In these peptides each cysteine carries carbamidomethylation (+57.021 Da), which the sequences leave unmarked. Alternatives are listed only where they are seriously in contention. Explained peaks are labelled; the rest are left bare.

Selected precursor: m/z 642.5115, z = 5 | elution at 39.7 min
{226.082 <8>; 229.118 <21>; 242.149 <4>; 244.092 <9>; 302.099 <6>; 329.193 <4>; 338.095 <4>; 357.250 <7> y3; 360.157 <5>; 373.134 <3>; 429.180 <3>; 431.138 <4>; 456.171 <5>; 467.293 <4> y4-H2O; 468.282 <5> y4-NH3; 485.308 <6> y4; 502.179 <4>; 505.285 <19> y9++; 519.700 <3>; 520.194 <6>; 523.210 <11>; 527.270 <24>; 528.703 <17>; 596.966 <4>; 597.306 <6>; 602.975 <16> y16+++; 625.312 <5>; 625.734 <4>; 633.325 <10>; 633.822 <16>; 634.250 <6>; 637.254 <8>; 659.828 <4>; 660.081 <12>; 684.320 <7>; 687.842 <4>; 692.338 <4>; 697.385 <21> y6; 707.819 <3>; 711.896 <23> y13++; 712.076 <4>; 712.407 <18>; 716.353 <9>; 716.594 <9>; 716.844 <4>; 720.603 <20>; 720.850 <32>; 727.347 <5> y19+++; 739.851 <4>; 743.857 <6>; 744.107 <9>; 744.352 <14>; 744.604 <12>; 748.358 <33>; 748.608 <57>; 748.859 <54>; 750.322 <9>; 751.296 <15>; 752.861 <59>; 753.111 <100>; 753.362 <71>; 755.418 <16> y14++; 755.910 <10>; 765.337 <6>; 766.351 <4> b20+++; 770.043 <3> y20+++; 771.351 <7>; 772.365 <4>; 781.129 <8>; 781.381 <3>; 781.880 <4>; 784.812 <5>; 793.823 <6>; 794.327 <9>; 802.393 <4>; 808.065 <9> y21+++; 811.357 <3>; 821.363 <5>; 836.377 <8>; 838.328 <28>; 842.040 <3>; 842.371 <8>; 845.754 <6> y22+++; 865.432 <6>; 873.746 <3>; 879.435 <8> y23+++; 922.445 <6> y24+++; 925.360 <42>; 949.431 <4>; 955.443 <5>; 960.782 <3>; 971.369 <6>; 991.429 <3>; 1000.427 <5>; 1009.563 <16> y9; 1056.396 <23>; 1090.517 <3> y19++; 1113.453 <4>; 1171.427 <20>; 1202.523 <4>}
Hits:
1) SLENETLNKEEDCHSPTSKPSKPDQPLK (prob. 99%)
Mods: only the fixed ones; Calculated mass: 3207.5354 Da; Precursor error: -4.4 ppm; Protein: Eukaryotic translation initiation factor 4B (Eif4b, G3IH96); Residues: 450-477; Neutral mass: 3207.521 Da; Stretches of unproven order: S1-N4, E10-D12, C13-H14, P16-K19, S21-K22, P23-D24, P26-K28
Apparently also in the isolation window: IDMSSNNGCMR [z=2] - b2 229.118, b3 360.157, y4 523.210, y5 637.254, y6 751.296, y7 838.328, y8 925.360, y9 1056.396, y10 1171.427

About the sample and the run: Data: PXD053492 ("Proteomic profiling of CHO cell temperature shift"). The specimen is from Cricetulus griseus. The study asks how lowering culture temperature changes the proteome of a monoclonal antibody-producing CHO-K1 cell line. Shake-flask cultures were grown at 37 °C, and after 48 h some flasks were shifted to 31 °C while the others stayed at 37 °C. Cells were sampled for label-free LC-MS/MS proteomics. Conditions of this sample: strain: CHO-K1 (monoclonal antibody producing); material: cells; medium: SFM-II; treatment: temperature shift to 31 °C. Cleavage enzyme: trypsin. Acquisition details: instrument Orbitrap Eclipse, fragmentation HCD.